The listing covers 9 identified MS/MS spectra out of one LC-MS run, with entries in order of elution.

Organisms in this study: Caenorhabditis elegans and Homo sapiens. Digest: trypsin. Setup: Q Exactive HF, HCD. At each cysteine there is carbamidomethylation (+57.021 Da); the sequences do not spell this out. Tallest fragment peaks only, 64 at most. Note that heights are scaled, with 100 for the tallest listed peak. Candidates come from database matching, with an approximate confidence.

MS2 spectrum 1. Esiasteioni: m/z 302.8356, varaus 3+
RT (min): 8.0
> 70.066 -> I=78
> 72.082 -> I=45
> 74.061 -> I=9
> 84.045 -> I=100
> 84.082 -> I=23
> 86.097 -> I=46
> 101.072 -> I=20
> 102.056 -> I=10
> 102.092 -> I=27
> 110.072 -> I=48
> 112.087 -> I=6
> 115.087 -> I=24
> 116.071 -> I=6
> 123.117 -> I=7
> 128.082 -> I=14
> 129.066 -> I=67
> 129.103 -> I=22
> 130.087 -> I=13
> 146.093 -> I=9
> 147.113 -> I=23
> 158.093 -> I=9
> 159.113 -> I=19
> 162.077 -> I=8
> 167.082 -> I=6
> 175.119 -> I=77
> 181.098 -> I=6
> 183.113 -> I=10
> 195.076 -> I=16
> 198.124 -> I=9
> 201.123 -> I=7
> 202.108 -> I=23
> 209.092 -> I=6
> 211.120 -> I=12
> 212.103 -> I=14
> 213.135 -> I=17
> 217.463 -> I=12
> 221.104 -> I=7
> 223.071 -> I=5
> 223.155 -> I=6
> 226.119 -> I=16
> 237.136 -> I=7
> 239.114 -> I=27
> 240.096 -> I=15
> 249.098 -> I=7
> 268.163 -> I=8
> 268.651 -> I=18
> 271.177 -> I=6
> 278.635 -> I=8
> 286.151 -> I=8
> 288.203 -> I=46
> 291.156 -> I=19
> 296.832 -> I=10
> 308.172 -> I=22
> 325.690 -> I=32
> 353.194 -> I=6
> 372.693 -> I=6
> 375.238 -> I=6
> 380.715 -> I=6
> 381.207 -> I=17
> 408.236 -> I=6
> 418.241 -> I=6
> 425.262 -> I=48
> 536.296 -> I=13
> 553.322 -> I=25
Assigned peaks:
y1 +R: 175.119
y2 +I: 288.203
y3 +H: 425.262
y3²⁺: 213.135
y4 +Q: 553.322
y5²⁺ +P: 325.690
y5³⁺: 217.463
y1-NH3: 158.093
y2-NH3: 271.177
y3-NH3: 408.236
y4-NH3: 536.296
y4-NH3²⁺: 268.651
y6-NH3²⁺: 381.207
b2-H2O: 239.114
b2-NH3: 240.096
a1: 101.072
precursor-H2O³⁺: 296.832
internal-QP-CO: 198.124
internal-QP: 226.119
imm. P: 70.066
imm. Q-NH3: 84.045
imm. L/I: 86.097
imm. H: 110.072
imm. R-NH3: 112.087
Peptide: QQPQHIR, 99%
Chemical formula: C38H63N15O11; Calculated mass: 905.4831 Da; Bond coverage: 5 of 6; Stretches of unproven order: none

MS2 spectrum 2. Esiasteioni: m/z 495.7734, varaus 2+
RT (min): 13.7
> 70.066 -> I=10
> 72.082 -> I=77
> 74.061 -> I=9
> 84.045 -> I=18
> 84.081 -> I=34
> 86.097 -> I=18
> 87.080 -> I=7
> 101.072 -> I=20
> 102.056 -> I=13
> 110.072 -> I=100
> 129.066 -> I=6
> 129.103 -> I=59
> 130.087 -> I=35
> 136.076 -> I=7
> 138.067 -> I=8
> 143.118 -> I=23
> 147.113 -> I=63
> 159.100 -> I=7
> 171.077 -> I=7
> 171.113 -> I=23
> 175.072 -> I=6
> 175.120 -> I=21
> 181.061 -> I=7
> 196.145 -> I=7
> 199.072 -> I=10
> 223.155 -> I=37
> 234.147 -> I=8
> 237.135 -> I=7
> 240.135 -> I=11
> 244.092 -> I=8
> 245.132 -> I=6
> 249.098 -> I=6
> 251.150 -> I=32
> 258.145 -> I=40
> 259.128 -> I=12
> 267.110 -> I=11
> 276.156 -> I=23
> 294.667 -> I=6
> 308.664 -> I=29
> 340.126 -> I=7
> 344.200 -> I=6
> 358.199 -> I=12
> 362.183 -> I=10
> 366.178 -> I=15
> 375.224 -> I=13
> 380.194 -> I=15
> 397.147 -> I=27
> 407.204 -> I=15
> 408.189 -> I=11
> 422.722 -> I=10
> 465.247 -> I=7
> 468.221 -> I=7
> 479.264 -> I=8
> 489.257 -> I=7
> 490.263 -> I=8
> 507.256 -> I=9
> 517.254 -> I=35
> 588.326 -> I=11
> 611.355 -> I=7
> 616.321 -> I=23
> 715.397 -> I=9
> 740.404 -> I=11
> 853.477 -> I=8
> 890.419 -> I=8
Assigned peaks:
y1 +K: 147.113
y2 +E: 276.156
y3 +V: 375.224
y5 +HV: 611.355
y6 +E: 740.404
y7 +L: 853.477
b2 +HL: 251.150
b3 +E: 380.194
b4 +H: 517.254
b4²⁺: 259.128
b5 +V: 616.321
b5²⁺: 308.664
b6 +V: 715.397
b6²⁺: 358.199
b7²⁺ +E: 422.722
y1-H2O: 129.103
y1-NH3: 130.087
y2-H2O: 258.145
b3-H2O: 362.183
a2: 223.155
a4: 489.257
a5: 588.326
internal-HV: 237.135
internal-EH-H2O: 249.098
internal-EH: 267.110
internal-EHV: 366.178
internal-EHVV: 465.247
internal-LEHV: 479.264
imm. V: 72.082
imm. E-H2O: 84.045
imm. K-NH3: 84.081
imm. L/I: 86.097
imm. E: 102.056
imm. H: 110.072
Peptide: HLEHVVEK, 99%
Chemical formula: C44H71N13O13; Calculated mass: 989.5294 Da; Bond coverage: 7 of 7; Stretches of unproven order: none

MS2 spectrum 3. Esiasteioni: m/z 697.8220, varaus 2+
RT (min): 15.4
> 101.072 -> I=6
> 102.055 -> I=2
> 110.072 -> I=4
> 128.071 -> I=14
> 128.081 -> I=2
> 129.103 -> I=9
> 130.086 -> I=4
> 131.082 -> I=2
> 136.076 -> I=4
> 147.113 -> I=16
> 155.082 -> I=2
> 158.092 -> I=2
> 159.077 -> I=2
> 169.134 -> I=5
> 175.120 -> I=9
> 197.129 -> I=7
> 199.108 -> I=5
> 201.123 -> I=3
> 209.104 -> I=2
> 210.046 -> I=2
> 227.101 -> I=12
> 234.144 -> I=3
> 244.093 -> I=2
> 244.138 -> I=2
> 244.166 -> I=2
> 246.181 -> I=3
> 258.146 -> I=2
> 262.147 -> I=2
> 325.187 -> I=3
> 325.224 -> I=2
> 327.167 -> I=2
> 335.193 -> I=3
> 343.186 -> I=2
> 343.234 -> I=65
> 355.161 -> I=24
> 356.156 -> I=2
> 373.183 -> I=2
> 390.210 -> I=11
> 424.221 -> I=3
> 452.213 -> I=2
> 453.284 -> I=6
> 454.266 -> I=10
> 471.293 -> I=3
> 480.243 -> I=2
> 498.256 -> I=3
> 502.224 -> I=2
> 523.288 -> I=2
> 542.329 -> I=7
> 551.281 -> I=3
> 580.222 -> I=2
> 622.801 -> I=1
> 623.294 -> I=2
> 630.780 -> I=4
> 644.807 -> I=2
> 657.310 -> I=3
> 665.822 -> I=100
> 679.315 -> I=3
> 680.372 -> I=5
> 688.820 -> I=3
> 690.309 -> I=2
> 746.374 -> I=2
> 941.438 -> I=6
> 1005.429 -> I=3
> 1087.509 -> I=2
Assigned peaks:
y1 +R: 175.120
y2 +S: 262.147
y3 +Q: 390.210
y6 +LQD: 746.374
b2 +SR: 244.138
b3 +E: 373.183
b4 +E: 502.224
b8: 1005.429
y1-NH3: 158.092
b3-NH3: 356.156
precursor-CH4SO²⁺: 665.822
precursor-H2O²⁺: 688.820
imm. Q: 101.072
imm. E: 102.055
Peptide: SREEM[Oxidation]LQDQSR, 90%
Chemical formula: C53H91N19O23S; Calculated mass: 1393.6256 Da; Bond coverage: 7 of 10; Stretches of unproven order: S1-R2, L6-D8

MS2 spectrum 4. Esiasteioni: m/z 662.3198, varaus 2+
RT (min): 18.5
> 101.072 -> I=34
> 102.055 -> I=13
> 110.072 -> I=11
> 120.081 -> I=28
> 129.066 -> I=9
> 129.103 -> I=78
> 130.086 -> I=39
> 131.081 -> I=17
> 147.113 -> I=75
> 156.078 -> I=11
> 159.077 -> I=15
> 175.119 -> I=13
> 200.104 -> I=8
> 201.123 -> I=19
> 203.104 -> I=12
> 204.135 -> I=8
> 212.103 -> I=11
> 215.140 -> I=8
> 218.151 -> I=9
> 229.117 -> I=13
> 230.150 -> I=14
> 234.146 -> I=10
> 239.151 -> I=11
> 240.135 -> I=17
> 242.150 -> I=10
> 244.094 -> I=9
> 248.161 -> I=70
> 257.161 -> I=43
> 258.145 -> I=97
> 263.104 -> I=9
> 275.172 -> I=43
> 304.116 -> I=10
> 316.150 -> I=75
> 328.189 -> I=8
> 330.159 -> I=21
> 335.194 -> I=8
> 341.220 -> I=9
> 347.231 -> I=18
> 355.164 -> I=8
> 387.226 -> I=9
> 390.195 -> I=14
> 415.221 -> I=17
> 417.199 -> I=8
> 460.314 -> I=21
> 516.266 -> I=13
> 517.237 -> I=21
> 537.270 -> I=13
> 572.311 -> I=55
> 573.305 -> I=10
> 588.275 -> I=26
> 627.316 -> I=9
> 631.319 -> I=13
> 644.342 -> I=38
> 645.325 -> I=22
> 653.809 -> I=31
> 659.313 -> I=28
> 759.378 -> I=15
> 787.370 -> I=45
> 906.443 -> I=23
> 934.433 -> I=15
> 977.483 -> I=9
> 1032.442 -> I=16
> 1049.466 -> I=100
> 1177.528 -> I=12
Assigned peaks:
y1 +K: 147.113
y2 +Q: 275.172
y3 +D: 390.195
y4 +F: 537.270
b5: 517.237
b6 +A: 588.275
b7 +A: 659.313
b7²⁺: 330.159
b8 +Q: 787.370
b9 +F: 934.433
b10 +D: 1049.466
b11 +Q: 1177.528
y1-H2O: 129.103
y1-NH3: 130.086
y2-H2O: 257.161
y2-NH3: 258.145
b10-NH3: 1032.442
a7: 631.319
a8: 759.378
a9: 906.443
precursor-NH3²⁺: 653.809
internal-AQ: 200.104
internal-DQ: 244.094
internal-FD: 263.104
imm. Q: 101.072
imm. E: 102.055
imm. F: 120.081
Peptide: RSGSEAAQFDQK, 99%
Chemical formula: C54H86N18O21; Calculated mass: 1322.6215 Da; Bond coverage: 7 of 11; Stretches of unproven order: R1-E5

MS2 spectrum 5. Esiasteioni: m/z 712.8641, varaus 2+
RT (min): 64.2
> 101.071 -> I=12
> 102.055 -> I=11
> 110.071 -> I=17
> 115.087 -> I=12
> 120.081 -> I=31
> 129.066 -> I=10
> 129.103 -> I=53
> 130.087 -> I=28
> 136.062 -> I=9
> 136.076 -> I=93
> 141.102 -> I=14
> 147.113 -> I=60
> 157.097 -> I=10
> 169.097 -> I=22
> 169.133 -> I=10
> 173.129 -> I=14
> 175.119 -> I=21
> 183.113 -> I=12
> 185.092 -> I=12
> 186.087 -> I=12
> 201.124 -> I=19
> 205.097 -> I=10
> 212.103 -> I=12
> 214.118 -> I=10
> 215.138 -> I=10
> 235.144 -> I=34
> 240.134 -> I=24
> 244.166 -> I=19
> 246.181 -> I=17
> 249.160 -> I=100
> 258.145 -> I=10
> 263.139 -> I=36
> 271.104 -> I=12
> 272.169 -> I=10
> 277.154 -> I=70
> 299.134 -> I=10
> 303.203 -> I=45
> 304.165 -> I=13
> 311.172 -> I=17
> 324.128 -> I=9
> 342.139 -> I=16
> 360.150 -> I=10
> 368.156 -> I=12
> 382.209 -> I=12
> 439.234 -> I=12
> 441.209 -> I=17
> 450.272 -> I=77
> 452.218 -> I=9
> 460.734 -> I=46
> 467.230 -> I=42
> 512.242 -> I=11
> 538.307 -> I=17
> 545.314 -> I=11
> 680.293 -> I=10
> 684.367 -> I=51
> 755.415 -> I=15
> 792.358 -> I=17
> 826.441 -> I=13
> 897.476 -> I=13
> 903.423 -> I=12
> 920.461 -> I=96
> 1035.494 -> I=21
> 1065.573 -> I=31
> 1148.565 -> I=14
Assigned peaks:
y1 +K: 147.113
y4 +RQN: 545.314
y7 +PYD: 920.461
y7²⁺: 460.734
y8 +D: 1035.494
y9 +I: 1148.565
b2 +LY: 277.154
y1-H2O: 129.103
y1-NH3: 130.087
y7-NH3: 903.423
y7-NH3²⁺: 452.218
a2: 249.160
imm. Q: 101.071
imm. Y: 136.076
Peptide: LYIDPYDRQNK, 99%
Chemical formula: C64H97N17O20; Calculated mass: 1423.7096 Da; Bond coverage: 5 of 10; Stretches of unproven order: L1-Y2, P5-D7, R8-N10

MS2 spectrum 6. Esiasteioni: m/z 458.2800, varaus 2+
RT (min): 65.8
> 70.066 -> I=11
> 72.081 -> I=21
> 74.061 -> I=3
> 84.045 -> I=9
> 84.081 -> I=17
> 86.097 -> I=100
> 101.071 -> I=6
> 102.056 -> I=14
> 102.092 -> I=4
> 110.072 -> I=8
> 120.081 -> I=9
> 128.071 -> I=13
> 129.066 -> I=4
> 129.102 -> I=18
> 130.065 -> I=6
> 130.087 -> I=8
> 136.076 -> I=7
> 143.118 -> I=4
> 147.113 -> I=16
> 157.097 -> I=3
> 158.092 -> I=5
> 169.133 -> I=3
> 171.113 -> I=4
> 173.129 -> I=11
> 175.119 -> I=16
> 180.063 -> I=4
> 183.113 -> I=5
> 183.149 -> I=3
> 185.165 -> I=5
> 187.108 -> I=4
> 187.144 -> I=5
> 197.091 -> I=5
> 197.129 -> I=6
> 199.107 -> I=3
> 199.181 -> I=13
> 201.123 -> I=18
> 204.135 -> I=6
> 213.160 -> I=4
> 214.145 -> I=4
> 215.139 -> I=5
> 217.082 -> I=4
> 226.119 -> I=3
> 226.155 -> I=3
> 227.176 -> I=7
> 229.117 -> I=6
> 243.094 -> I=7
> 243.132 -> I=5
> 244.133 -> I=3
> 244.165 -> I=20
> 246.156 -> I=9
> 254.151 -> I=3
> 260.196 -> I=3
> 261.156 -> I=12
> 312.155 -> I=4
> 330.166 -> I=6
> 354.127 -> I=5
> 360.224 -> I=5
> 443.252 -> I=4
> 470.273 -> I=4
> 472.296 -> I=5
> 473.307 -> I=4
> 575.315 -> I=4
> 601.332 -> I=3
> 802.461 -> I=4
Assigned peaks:
y1 +K: 147.113
y2 +N: 261.156
y3 +V: 360.224
y4 +L: 473.307
y7 +SEI: 802.461
b2 +LS: 201.123
b3 +E: 330.166
b4 +I: 443.252
y1-H2O: 129.102
y1-NH3: 130.087
y2-NH3: 244.133
b2-H2O: 183.113
b3-H2O: 312.155
a2: 173.129
internal-LV-CO: 185.165
internal-IL-CO: 199.181
internal-LV: 213.160
internal-EI-CO: 215.139
internal-SE: 217.082
internal-IL: 227.176
internal-EI: 243.132
imm. V: 72.081
imm. E-H2O: 84.045
imm. K-NH3: 84.081
imm. L/I: 86.097
imm. E: 102.056
Peptide: LSEILVNK, 99%
Chemical formula: C41H74N10O13; Calculated mass: 914.5437 Da; Bond coverage: 7 of 7; Stretches of unproven order: none

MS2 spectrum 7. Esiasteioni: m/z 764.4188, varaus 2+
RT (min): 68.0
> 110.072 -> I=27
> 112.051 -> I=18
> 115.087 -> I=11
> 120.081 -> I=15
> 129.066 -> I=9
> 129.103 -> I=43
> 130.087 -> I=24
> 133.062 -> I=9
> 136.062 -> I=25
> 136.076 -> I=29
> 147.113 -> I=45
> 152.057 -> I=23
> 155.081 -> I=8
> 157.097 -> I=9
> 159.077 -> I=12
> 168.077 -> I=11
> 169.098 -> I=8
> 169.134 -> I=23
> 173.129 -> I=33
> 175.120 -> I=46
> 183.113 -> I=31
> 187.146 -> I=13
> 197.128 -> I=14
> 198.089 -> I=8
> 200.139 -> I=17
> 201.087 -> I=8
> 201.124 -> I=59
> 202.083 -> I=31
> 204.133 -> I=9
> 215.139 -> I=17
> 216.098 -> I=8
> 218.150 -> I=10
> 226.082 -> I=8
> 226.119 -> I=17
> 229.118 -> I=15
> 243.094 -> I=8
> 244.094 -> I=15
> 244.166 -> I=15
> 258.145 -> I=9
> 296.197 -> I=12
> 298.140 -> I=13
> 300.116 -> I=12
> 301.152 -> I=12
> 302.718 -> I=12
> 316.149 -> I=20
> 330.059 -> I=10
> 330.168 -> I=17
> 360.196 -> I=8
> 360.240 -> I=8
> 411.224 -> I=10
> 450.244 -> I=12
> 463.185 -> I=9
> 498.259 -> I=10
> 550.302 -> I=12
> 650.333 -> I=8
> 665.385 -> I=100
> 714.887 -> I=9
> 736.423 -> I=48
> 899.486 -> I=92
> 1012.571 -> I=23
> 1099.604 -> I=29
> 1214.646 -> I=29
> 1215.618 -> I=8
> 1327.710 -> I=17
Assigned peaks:
y1 +R: 175.120
y3 +GK: 360.240
y6 +PHA: 665.385
y7 +A: 736.423
y8 +Y: 899.486
y8²⁺: 450.244
y9 +L: 1012.571
y10 +S: 1099.604
y10²⁺: 550.302
y12 +LD: 1327.710
y13²⁺ +T: 714.887
b2 +VT: 201.124
b2-H2O: 183.113
b3-H2O: 296.197
b4-H2O: 411.224
b5-H2O: 498.259
a2: 173.129
internal-AG: 129.066
internal-AP: 169.098
internal-TL-CO: 187.146
internal-TL-H2O: 197.128
internal-TL: 215.139
internal-LD: 229.118
internal-LDS-H2O: 298.140
internal-LDS: 316.149
internal-TLD: 330.168
imm. H: 110.072
imm. Y: 136.076
Peptide: VTLDSLYAPHAGKR, 99%
Chemical formula: C68H110N20O20; Calculated mass: 1526.8205 Da; Bond coverage: 9 of 13; Stretches of unproven order: L3-D4, P9-A11, G12-K13

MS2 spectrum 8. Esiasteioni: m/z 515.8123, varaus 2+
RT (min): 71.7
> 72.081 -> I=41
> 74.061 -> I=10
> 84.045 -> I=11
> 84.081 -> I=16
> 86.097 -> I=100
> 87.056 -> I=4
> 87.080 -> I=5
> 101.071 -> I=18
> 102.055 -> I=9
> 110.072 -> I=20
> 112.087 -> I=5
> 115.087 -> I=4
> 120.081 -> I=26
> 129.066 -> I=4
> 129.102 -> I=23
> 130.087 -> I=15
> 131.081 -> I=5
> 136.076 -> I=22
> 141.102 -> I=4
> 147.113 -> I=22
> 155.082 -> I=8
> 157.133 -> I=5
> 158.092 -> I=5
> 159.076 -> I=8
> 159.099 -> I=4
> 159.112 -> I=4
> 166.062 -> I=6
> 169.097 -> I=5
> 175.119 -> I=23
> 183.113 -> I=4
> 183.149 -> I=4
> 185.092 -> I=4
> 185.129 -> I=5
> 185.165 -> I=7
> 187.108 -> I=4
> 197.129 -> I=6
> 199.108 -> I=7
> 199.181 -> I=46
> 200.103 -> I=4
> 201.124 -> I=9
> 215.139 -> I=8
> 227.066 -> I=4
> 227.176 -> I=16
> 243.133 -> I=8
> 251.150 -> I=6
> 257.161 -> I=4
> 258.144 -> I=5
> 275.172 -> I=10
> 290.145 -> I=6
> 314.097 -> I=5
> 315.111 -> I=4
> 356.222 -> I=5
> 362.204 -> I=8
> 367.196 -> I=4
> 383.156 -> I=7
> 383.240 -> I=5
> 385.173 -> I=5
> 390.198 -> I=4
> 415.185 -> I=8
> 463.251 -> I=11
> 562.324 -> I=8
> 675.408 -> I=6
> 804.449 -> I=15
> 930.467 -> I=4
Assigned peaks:
y1 +K: 147.113
y2 +Q: 275.172
y3 +S: 362.204
y4 +T: 463.251
y5 +V: 562.324
y6 +I: 675.408
y7 +E: 804.449
b2 +II: 227.176
b3 +E: 356.222
y1-H2O: 129.102
y1-NH3: 130.087
y2-H2O: 257.161
y2-NH3: 258.144
a2: 199.181
internal-VT-H2O: 183.113
internal-VT: 201.124
internal-IE-CO: 215.139
internal-IE: 243.133
imm. V: 72.081
imm. T: 74.061
imm. E-H2O: 84.045
imm. K-NH3: 84.081
imm. L/I: 86.097
imm. Q: 101.071
imm. E: 102.055
Peptide: IIEIVTSQK, 99%
Chemical formula: C46H83N11O15; Calculated mass: 1029.6070 Da; Bond coverage: 7 of 8; Stretches of unproven order: none

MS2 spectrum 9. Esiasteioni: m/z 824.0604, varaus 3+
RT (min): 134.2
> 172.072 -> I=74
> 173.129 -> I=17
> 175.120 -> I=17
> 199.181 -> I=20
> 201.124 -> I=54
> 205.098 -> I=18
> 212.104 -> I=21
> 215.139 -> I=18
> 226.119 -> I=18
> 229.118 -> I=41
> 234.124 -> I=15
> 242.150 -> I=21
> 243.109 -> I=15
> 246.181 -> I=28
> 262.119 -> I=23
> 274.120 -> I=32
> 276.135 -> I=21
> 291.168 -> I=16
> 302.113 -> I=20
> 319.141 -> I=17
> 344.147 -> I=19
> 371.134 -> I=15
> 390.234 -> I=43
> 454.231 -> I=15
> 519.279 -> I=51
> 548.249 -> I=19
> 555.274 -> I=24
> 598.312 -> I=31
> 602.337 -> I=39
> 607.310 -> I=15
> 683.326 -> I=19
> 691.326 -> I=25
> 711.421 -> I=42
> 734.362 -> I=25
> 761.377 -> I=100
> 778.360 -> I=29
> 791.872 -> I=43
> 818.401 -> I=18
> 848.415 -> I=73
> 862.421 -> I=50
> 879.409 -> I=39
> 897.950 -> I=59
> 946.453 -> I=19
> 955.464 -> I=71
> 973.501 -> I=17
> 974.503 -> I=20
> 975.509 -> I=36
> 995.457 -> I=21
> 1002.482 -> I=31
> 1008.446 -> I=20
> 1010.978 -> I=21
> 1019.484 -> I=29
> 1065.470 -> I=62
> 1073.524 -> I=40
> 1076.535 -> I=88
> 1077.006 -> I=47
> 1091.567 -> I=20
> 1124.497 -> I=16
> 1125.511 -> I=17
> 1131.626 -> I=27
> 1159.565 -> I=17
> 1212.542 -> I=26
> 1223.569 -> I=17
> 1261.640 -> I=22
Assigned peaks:
y2 +VK: 246.181
y4 +GS: 390.234
y5 +E: 519.279
y7 +GD: 691.326
y8 +S: 778.360
y9 +T: 879.409
y10 +E: 1008.446
y11 +G: 1065.470
y12 +F: 1212.542
y14²⁺ +RV: 734.362
y15²⁺ +D: 791.872
y16²⁺ +I: 848.415
y17²⁺ +V: 897.950
y18²⁺ +D: 955.464
y19²⁺ +Q: 1019.484
b2 +GN: 172.072
b3 +F: 319.141
y18-H2O²⁺: 946.453
y19-NH3²⁺: 1010.978
b3-NH3: 302.113
Peptide: GNFNQDVIDRVFGETSGDEGSVK, 99%
Chemical formula: C104H160N30O40; Calculated mass: 2469.1408 Da; Bond coverage: 17 of 22; Stretches of unproven order: G1-N2, R10-V11, G17-D18, G20-S21, V22-K23